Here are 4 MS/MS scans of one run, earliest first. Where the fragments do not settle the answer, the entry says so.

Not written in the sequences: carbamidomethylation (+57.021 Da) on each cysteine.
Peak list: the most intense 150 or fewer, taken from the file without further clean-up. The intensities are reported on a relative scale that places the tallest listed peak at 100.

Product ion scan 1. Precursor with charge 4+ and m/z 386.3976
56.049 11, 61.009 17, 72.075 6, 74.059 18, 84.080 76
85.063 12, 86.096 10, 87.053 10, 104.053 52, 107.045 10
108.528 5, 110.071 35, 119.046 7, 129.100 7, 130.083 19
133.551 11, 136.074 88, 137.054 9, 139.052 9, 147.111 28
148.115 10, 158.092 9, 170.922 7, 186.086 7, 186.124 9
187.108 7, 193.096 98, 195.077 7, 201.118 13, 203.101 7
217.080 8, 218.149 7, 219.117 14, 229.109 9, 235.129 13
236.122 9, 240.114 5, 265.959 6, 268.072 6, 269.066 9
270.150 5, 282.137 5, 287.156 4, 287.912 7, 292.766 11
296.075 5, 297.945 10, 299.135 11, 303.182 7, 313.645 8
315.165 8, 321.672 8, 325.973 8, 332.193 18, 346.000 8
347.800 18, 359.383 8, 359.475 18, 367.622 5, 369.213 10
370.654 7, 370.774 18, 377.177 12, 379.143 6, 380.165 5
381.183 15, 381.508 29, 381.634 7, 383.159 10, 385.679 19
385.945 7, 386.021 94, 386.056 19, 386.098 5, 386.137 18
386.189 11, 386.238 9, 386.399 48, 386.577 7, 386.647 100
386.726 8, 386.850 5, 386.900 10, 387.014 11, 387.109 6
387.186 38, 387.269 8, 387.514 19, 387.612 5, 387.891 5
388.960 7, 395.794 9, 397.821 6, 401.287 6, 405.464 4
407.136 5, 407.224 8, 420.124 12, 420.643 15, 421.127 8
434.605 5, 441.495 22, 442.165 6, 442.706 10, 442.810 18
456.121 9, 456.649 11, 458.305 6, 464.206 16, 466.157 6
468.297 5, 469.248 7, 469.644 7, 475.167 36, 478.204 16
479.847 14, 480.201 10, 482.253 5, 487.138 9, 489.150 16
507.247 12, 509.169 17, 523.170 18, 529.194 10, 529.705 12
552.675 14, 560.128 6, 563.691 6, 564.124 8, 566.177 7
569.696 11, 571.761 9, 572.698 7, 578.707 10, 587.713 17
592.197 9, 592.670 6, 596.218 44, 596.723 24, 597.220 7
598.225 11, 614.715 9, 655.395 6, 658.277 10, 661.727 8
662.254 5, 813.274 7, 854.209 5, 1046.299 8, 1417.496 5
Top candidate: GYMDSGFDYHNAK and a calcium ion in place of two protons (+37.947 Da), position not fixed by the fragments (confidence 0.90)
Organism: Haloferax mediterranei
Interpreted peaks: 74.059 = y1(2+) | 84.080 = imm K-NH3 | 104.053 = imm M | 110.071 = imm H | 129.100 = y1-H2O | 130.083 = y1-NH3 | 136.074 = imm Y | 147.111 = y1 | 193.096 = a2 | 218.149 = y2 | 235.129 = y4(2+) | 315.165 = y3-NH3 | 332.193 = y3 | 397.821 = y10(3+) | 441.495 = y11(3+) | 469.248 = y4 | 587.713 = y10-NH3(2+) | 596.218 = y10(2+) | 596.723 = y10(2+)+i | 597.220 = y10(2+)+2i | 661.727 = y11(2+)

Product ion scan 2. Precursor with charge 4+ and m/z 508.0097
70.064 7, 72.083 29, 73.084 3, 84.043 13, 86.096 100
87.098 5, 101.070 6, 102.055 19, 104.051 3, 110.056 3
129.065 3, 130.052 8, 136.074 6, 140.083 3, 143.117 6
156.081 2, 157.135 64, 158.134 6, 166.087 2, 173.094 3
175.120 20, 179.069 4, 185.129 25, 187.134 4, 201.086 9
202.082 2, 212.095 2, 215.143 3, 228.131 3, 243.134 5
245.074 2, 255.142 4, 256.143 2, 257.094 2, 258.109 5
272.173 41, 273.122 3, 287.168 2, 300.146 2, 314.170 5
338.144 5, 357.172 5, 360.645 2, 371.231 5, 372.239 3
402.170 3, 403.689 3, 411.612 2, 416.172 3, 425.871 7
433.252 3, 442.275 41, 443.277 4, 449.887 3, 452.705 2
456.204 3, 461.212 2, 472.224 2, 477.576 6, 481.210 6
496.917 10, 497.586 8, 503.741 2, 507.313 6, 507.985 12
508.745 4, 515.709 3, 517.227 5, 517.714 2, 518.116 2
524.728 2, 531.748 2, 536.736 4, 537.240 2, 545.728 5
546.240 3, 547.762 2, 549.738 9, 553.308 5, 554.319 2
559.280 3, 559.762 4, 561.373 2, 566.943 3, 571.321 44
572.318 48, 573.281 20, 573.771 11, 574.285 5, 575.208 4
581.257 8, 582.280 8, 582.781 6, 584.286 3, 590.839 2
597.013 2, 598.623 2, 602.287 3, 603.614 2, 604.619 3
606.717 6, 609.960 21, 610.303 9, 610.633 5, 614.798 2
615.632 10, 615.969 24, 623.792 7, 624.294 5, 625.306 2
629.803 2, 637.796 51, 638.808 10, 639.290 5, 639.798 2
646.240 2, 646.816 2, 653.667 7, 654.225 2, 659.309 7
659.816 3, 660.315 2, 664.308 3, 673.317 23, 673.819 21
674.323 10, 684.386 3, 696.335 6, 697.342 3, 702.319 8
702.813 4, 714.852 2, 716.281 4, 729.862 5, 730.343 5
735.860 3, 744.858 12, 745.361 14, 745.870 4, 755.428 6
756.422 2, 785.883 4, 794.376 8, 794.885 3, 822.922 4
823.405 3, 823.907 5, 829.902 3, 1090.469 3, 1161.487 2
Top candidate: ALEAGVPVEEIQAIEAVPR, carrying a calcium ion in place of two protons (+37.947 Da) at an undetermined site (confidence 0.90)
Organism: Haloferax mediterranei
Interpreted peaks: 70.064 = imm P | 72.083 = imm V | 84.043 = imm E-H2O | 86.096 = imm L/I | 87.098 = imm L/I+i | 101.070 = imm Q | 102.055 = imm E | 129.065 = int(AG) | 157.135 = a2 | 173.094 = int(EA-CO) | 175.120 = y1 | 185.129 = b2 | 201.086 = int(EA) | 243.134 = int(LE) | 255.142 = y2-NH3 | 258.109 = int(EAG) | 272.173 = y2 | 314.170 = b3 | 433.252 = y8-H2O(2+) | 442.275 = y4 | 443.277 = y4+i | 553.308 = y5-H2O | 554.319 = y10-H2O(2+) | 571.321 = y5 | 637.796 = y11-H2O(2+) | 646.816 = y11(2+) | 696.335 = y12(2+) | 735.860 = y13-H2O(2+) | 744.858 = y13(2+) | 745.361 = y13(2+)+i | 755.428 = y7 | 785.883 = y14-NH3(2+) | 822.922 = y15(2+)

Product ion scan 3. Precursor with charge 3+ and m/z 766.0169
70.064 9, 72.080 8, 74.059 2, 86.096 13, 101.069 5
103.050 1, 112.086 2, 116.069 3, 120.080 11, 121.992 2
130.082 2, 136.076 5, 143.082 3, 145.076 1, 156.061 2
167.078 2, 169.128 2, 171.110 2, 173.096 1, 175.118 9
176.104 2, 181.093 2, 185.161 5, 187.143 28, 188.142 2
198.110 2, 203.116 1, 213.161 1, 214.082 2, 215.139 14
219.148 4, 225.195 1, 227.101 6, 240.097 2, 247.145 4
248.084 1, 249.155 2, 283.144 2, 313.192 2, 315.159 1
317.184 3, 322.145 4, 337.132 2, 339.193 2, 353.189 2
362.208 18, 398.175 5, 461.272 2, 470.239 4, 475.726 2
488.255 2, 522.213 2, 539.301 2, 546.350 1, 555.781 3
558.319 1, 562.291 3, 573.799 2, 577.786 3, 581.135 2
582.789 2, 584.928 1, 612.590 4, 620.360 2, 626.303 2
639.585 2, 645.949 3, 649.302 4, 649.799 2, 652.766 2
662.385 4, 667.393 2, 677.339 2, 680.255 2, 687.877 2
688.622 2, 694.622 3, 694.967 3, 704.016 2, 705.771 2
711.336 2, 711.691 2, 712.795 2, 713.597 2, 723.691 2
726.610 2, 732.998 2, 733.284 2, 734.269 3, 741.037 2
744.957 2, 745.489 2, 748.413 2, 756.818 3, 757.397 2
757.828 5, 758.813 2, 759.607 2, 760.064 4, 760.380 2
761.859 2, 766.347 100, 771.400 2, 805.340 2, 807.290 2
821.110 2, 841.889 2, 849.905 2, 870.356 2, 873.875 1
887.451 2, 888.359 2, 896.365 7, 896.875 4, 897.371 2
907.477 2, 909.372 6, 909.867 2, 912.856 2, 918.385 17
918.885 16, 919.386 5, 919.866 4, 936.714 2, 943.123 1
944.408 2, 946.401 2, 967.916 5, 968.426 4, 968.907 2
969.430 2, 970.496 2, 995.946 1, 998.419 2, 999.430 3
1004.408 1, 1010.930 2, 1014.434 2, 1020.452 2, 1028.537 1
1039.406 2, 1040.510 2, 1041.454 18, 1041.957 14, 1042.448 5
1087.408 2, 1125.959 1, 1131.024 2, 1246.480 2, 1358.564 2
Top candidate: no confident match

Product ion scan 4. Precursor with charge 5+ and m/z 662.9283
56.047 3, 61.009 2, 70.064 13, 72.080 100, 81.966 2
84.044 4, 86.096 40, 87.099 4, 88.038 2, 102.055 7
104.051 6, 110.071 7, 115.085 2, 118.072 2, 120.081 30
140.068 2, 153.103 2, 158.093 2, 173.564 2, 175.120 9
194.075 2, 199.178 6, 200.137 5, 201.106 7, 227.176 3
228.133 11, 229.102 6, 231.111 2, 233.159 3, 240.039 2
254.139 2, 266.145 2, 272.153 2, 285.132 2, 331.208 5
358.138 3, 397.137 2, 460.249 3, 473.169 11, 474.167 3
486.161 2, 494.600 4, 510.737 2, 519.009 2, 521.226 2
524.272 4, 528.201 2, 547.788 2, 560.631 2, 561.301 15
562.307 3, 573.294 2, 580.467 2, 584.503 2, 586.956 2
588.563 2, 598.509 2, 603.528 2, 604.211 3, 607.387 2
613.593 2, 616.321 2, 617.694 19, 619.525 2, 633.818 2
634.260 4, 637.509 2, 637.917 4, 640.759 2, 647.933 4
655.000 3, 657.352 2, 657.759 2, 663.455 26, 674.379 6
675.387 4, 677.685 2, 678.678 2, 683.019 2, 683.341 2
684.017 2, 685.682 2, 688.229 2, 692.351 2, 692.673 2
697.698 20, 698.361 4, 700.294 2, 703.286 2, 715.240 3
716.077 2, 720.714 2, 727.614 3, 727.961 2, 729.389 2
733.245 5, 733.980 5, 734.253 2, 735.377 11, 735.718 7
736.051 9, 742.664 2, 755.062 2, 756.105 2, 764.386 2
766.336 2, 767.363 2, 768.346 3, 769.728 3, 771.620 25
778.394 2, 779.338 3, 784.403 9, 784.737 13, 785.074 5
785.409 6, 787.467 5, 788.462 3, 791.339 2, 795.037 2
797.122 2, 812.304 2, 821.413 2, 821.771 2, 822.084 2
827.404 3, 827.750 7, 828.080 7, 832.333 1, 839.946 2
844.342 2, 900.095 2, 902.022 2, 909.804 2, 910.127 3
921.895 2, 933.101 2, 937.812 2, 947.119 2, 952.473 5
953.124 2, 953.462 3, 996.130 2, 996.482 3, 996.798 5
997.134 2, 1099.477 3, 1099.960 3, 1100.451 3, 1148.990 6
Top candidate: AGVPMEDM(+15.99)EFIQFHPTTLPSTGVLITEGVR and a sodium ion in place of a proton (+21.982 Da), position not fixed by the fragments (confidence 0.35)
Interpreted peaks: 70.064 = imm P | 72.080 = imm V | 84.044 = imm E-H2O | 86.096 = imm L/I | 87.099 = imm L/I+i | 88.038 = imm D | 102.055 = imm E | 104.051 = imm M | 110.071 = imm H | 120.081 = imm F | 158.093 = y1-NH3 | 175.120 = y1 | 199.178 = int(LI-CO) | 200.137 = a3 | 201.106 = int(PM-CO) | 227.176 = int(LI) | 228.133 = b3 | 229.102 = int(PM) | 272.153 = y5-H2O(2+) | 285.132 = int(FH) | 331.208 = y3 | 460.249 = y4 | 473.169 = int(PMED) | 561.301 = y5 | 562.307 = y5+i | 657.352 = y6-NH3 | 674.379 = y6 | 675.387 = y6+i | 700.294 = b7 | 787.467 = y7 | 822.084 = y22(3+) | 952.473 = y25(3+) | 996.130 = y26(3+)

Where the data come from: The sample material stems from Haloferax mediterranei ATCC 33500. Conditions of this sample: strain: R-4 (ATCC 33500); material: membrane fraction (detergent micelles); genotype: wild type; treatment: anaerobic with 50 mM nitrate (denitrifying); time: 6 days anaerobic incubation; medium: 20% salt water with 0.5% yeast extract; extract: Triton X-100 solubilised membrane proteins; method: reversed-phase peptide LC, positive ESI QTOF, Auto MS/MS. Digestion protease: trypsin. Fragmentation | CID.